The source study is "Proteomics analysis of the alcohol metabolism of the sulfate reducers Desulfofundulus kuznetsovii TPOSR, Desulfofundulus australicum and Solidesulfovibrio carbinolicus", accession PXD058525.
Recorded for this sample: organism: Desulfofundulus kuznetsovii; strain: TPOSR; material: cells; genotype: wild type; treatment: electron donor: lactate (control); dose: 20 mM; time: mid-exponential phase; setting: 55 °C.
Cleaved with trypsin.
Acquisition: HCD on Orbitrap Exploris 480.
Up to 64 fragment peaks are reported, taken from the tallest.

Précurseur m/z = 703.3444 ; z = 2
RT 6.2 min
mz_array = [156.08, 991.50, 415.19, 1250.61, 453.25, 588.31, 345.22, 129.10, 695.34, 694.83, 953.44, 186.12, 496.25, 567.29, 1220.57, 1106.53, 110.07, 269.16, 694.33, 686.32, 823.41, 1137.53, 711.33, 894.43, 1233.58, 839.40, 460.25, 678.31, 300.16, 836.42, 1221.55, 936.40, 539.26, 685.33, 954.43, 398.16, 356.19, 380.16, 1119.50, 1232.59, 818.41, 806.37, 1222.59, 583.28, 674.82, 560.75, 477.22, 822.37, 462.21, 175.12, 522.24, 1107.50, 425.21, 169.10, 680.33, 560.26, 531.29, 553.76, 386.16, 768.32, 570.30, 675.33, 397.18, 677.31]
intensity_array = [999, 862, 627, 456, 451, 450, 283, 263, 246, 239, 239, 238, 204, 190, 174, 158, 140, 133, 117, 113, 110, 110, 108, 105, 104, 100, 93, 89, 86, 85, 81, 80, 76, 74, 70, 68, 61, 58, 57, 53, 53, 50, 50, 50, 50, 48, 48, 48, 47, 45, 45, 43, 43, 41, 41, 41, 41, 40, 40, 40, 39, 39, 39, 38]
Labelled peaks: 156.08 y1 +H, 269.16 y2 +I, 356.19 y3 +S, 453.25 y4 +P, 567.29 y5 +N, 695.34 y6 +Q, 823.41 y7 +Q, 894.43 y8 +A, 991.50 y9 +P, 496.25 y9²⁺, 1106.53 y10 +D, 553.76 y10²⁺, 1220.57 y11 +N, 674.82 y12²⁺ +K, 186.12 b2 +GK, 300.16 b3 +N, 415.19 b4 +D, 583.28 b6 +PA, 711.33 b7 +Q, 839.40 b8 +Q, 953.44 b9 +N, 477.22 b9²⁺, 1137.53 b11 +PS, 1250.61 b12 +I, 678.31 y6-NH3, 806.37 y7-NH3, 169.10 b2-NH3, 397.18 b4-H2O, 398.16 b4-NH3, 822.37 b8-NH3, 936.40 b9-NH3, 1119.50 b11-H2O, 560.26 b11-H2O²⁺, 560.75 b11-NH3²⁺, 1232.59 b12-H2O, 1233.58 b12-NH3, 694.33 precursor-H2O²⁺, 694.83 precursor-NH3²⁺, 539.26 internal PAQQN, 110.07 immonium H
Leading candidate: GKNDPAQQNPSIH (confident)
Formula: C58H92N20O21
Monoisotopic mass: 1404.6746 Da
Matched intensity: 77%
Bond coverage: 12 of 12
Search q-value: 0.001
Precursor neutral mass: 1404.674 Da
Termini: one end was not made by the enzyme
Order not fixed by the main ion series: none